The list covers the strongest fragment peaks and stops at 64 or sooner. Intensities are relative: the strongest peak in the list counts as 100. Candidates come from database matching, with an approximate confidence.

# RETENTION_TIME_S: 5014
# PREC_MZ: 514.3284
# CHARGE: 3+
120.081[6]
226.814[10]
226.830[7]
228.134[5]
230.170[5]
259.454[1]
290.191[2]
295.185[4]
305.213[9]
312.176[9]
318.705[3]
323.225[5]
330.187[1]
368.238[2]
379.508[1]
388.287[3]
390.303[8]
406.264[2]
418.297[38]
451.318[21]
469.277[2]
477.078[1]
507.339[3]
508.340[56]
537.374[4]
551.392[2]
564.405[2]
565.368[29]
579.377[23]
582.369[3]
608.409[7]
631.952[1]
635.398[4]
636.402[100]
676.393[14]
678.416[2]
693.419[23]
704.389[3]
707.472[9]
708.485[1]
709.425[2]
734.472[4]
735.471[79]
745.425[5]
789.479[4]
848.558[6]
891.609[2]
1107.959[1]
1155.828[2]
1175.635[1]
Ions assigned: 636.402 b3, 735.471 b4, 508.340 y2, 418.297 b1, 565.368 b2, 693.419 y4, 579.377 y3, 451.318 y1, 676.393 y4-NH3, 305.213 whole tag, 707.472 a4, 390.303 a1, 608.409 a3, 848.558 b5, 120.081 imm(F), 228.134 int IN, 789.479 y5-NH3, 537.374 a2, 290.191 y3^2
Best candidate: [TMTpro]-IFAVINAGK[TMTpro]
Confidence: 99%
Modifications: a TMTpro tag on the N-terminus and a TMTpro tag on K9
Chemical formula: C60[13C]14H123N13[15N]4O17
Mass error: -0.0 ppm
Cleavages seen: 8 of 8
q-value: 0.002
Protein: Uncharacterized protein (Bd1103, Q6MNX4)
Residues: 97-105
Organism: Bdellovibrio bacteriovorus

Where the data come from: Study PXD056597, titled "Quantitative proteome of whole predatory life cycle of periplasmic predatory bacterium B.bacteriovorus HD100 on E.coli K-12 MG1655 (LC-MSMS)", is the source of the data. The material is from Bdellovibrio bacteriovorus HD100. The sample: strain: HD100 and K-12 MG1655; material: cell pellet; genotype: wild type; medium: Ca/HEPES buffer. Proteins were proteolysed with trypsin. Instrument of acquisition: Orbitrap Fusion Lumos.